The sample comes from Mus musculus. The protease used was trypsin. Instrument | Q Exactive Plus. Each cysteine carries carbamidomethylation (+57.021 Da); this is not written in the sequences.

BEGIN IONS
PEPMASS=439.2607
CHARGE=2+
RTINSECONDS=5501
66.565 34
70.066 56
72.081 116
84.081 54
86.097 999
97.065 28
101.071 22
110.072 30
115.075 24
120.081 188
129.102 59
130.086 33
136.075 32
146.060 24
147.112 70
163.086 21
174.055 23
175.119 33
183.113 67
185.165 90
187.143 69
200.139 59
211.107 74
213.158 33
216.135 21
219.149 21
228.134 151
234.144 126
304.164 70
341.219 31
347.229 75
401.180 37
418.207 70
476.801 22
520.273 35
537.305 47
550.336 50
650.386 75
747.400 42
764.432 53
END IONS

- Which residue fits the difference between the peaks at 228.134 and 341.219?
  Observed 113.085, residue mass 113.084, matched to leucine or isoleucine (L/I).

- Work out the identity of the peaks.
  147.112 = y1+, 234.144 = y2+, 347.229 = y3+, 537.305 = y4+, 650.386 = y5+, 764.432 = y6+, 228.134 = b2+, 341.219 = b3+, 129.102 = y1-H2O+, 130.086 = y1-NH3+, 216.135 = y2-H2O+, 520.273 = y4-NH3+, 747.400 = y6-NH3+, 211.107 = b2-NH3+, 200.139 = a2+, 304.164 = LW[Trp->Kynurenin] internal, 418.207 = NLW[Trp->Kynurenin] internal, 84.081 = immonium K-NH3, 86.097 = immonium L/I

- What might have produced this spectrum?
  LNLW[Trp->Kynurenin]ISK
How sure: probable
Runners-up: -

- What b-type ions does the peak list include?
  b2 and b3.